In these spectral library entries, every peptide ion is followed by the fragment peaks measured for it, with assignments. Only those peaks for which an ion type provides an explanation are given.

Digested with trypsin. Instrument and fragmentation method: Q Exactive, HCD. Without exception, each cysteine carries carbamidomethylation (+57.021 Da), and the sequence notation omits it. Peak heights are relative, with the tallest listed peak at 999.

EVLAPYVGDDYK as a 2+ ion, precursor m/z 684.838
102.055	121	a1
129.102	177	y1-H2O
130.086	62	y1-NH3
136.075	155	immonium Y
141.102	31	internal AP-CO
147.112	144	y1
157.133	148	internal LA-CO
169.097	46	internal AP
185.128	123	internal LA
185.164	33	internal VL-CO
201.123	999	a2
211.107	182	b2-H2O
213.159	39	internal VL
229.118	912	b2
233.128	252	internal PY-CO
235.144	35	internal YV-CO
261.123	260	internal PY
263.138	28	internal YV
272.123	38	internal VGD
284.196	20	internal VLA
288.082	43	internal GDD
292.165	22	y2-H2O
310.175	259	y2
324.191	437	b3-H2O
332.160	41	internal APY
342.201	292	b3
360.191	162	internal PYV
387.150	70	internal VGDD
395.228	34	b4-H2O
413.238	41	b4
417.213	25	internal PYVG
425.202	102	y3
451.145	19	internal GDDY
478.721	172	y8(2+)
522.218	31	y4-H2O
532.238	93	internal PYVGD
540.228	42	y4
579.240	23	y5-H2O
597.250	296	y5
647.266	190	internal PYVGDD
678.309	21	y6-H2O
696.318	287	y6
859.380	164	y7
938.421	41	y8-H2O
956.434	757	y8
1027.471	166	y9
1140.553	81	y10
Conf.: confident

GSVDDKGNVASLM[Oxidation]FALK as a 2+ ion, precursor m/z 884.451
129.102	999	y1-H2O
130.086	274	y1-NH3
145.061	85	b2
147.113	528	y1
157.133	73	internal AL-CO
185.128	88	internal AL
187.108	66	internal SV
215.102	112	internal VD
219.113	58	internal FA
226.118	524	b3-H2O
242.186	69	y2-H2O
244.129	285	b3
258.145	59	internal VAS
260.196	466	y2
295.110	99	internal M[Oxidation]F
330.129	139	internal VDD
331.233	296	y3
341.145	165	b4-H2O
359.156	259	b4
366.148	76	internal M[Oxidation]FA
456.171	88	b5-H2O
474.182	179	b5
478.302	337	y4
506.738	78	b11-H2O(2+)
515.742	83	b11(2+)
561.338	184	y5-CH4SO
563.281	148	b12-H2O(2+)
584.268	73	b6-H2O
602.277	103	b6
615.863	153	y12-CH4SO(2+)
625.336	180	y5
637.295	87	b13-NH3(2+)
641.289	112	b7-H2O
645.804	91	b13(2+)
647.863	173	y12(2+)
659.299	142	b7
673.378	60	y13-CH4SO(2+)
674.422	70	y6-CH4SO
705.376	129	y13(2+)
730.892	97	y14-CH4SO(2+)
738.424	89	y6
761.455	205	y7-CH4SO
762.889	108	y14(2+)
773.339	197	b8
825.454	202	y7
832.491	260	y8-CH4SO
852.450	627	precursor-CH4SO(2+)
872.409	221	b9
875.445	107	precursor-H2O(2+)
875.942	171	precursor-NH3(2+)
896.490	408	y8
931.557	106	y9-CH4SO
943.446	118	b10
995.558	159	y9
1012.467	88	b11-H2O
1030.479	106	b11
1045.609	92	y10-CH4SO
1102.625	560	y11-CH4SO
1109.599	97	y10
1143.571	117	b12
1166.624	472	y11
1226.597	56	b13-CH4SO
1230.717	85	y12-CH4SO
1290.600	68	b13
Conf.: confident